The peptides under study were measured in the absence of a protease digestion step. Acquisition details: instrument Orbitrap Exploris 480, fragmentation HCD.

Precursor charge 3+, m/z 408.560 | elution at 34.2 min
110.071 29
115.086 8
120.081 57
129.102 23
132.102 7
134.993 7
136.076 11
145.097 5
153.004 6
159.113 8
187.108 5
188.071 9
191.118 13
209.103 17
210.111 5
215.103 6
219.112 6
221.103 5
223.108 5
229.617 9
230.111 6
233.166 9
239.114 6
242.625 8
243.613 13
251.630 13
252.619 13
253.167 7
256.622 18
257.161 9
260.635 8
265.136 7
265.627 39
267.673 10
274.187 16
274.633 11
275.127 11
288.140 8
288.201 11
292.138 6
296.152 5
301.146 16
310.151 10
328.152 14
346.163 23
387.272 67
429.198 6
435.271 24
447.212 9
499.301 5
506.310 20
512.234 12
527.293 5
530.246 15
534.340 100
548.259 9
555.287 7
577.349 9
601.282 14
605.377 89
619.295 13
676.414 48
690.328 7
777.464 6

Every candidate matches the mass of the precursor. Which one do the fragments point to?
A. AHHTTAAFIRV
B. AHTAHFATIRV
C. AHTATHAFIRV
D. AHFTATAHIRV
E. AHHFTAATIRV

AHHTTAAFIRV (A).

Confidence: firm, 99%
Peak labels:
110.071 immonium H
120.081 immonium F
191.118 internal AF-28
209.103 b_2
215.103 b_4-18^2
219.112 internal AF
221.103 internal HT-18
239.114 internal HT
257.161 y_2-17
265.627 b_5-18^2
267.673 y_4^2
274.187 y_2
274.633 b_5^2
275.127 internal HH
301.146 b_6-18^2
310.151 b_6^2
328.152 b_3-18
346.163 b_3
387.272 y_3
429.198 b_4-18
447.212 b_4
530.246 b_5-18
534.340 y_4
548.259 b_5
601.282 b_6-18
605.377 y_5
619.295 b_6
676.414 y_6
690.328 b_7
777.464 y_7